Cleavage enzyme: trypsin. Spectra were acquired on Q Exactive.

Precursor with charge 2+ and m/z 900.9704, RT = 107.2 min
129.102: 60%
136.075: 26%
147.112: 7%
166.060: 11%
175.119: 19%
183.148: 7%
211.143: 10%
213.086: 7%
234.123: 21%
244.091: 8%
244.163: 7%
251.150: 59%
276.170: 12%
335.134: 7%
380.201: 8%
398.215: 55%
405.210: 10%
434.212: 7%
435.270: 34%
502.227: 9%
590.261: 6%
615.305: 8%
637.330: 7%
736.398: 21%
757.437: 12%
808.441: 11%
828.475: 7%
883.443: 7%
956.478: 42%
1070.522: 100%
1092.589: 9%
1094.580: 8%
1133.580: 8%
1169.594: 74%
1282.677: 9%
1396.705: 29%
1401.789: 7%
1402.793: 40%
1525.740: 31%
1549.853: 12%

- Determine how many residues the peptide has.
  It contains 15 residues.

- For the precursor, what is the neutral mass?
  1799.926 Da = 2 × (m/z − 1.00728).

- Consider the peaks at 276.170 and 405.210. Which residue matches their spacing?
  Observed difference: 129.040. Matching residue: glutamate (E). Residue mass: 129.043.

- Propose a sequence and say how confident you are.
  FKENLVNGYVSDFLR
Estimated confidence: high, 99%

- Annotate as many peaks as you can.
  {"175.119": "y1+", "435.270": "y3+", "637.330": "y5+", "736.398": "y6+", "956.478": "y8+", "1070.522": "y9+", "1169.594": "y10+", "1282.677": "y11+", "1396.705": "y12+", "1525.740": "y13+", "276.170": "b2+", "405.210": "b3+", "502.227": "b4-NH3+", "615.305": "b5-NH3+", "244.091": "internal EN", "335.134": "internal NGY", "136.075": "imm. Y"}